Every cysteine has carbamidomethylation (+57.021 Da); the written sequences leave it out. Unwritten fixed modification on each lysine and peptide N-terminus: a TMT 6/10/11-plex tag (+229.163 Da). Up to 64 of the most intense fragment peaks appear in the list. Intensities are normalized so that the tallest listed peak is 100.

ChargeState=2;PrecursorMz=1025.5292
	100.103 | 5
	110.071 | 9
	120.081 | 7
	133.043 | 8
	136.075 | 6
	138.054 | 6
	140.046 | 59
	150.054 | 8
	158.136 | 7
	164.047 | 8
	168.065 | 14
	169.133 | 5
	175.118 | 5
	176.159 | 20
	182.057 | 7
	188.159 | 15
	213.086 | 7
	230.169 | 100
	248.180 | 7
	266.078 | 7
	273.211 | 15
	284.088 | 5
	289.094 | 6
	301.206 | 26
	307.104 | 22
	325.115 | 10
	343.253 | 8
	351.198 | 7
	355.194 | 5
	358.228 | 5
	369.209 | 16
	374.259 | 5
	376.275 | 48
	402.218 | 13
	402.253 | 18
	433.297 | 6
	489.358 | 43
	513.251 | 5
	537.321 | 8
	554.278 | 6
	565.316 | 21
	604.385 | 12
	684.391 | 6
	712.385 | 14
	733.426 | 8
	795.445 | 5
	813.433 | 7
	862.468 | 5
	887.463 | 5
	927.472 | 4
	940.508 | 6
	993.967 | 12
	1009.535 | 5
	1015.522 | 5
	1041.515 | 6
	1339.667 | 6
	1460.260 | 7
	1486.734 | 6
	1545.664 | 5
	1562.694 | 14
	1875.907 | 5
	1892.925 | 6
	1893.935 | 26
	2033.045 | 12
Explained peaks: 230.169 = whole tag, 376.275 = y1, 489.358 = y2, 301.206 = b1, 565.316 = b3, 402.253 = b2, 273.211 = a1, 712.385 = b4, 604.385 = y3, 733.426 = y4, 537.321 = a3, 120.081 = imm. F, 813.433 = b5, 684.391 = a4, 1041.515 = b7, 136.075 = imm. Y, 374.259 = a2, 862.468 = y5, 1009.535 = y6, 927.472 = b6
Leading candidate: ATYFTNNFEEDIK
Estimated probability: 0.99
Modified residues: only the fixed ones
Chemical formula: C88[13C]8H142N18[15N]2O29
Monoisotopic mass: 2049.0461 Da
Matched intensity: 46%
Cleavages seen: 12 of 12
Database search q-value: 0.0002
Protein: glutathione transferase (NEMVEDRAFT_v1g226731, A7S182)
Residues: 114-126
Protein's organism: Nematostella vectensis
Order not shown by the fragments: none

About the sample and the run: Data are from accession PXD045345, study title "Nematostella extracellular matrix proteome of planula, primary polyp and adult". Sample source (organism): Nematostella vectensis. Conditions of this sample: material: decellularized mesoglea (extracellular matrix). The sample was digested using trypsin. Instrument used: Q Exactive.